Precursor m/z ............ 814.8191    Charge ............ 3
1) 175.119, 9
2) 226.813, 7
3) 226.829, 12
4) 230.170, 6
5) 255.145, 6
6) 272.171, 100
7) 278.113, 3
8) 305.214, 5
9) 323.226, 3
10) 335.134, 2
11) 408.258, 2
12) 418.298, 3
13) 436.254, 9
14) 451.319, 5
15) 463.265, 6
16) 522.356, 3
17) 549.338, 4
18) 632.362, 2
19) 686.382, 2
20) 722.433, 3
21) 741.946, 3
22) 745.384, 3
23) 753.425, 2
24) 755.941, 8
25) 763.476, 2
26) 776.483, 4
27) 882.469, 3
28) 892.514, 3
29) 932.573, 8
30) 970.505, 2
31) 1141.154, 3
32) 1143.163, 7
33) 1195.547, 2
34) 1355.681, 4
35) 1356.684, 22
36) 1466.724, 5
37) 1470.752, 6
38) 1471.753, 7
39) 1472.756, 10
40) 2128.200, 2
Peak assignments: y1+ 451.319 | y2+ 522.356 | y4+ 722.433 | y6+ 932.573 | b1+ 418.298 | b2+ 549.338 | b4+ 763.476 | b5+ 892.514 | b8++ 755.941 | tag ion 305.214
Leading candidate: [TMTpro]-LMTLEQ[Deamidated]GK[TMTpro]PLAEAK[TMTpro]
How sure: 90%
Other candidates: none
Formula: C91[13C]21H191N19[15N]6O31S | Mass error: -1.2 ppm | Bond coverage: 8 of 13 | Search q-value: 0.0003 | Neutral mass: 2441.435 Da | Stretches of unproven order: T3-L4, Q6-K8, P9-L10, A11-E12

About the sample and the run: Digestion: trypsin. Analysis was carried out on Orbitrap Fusion Lumos.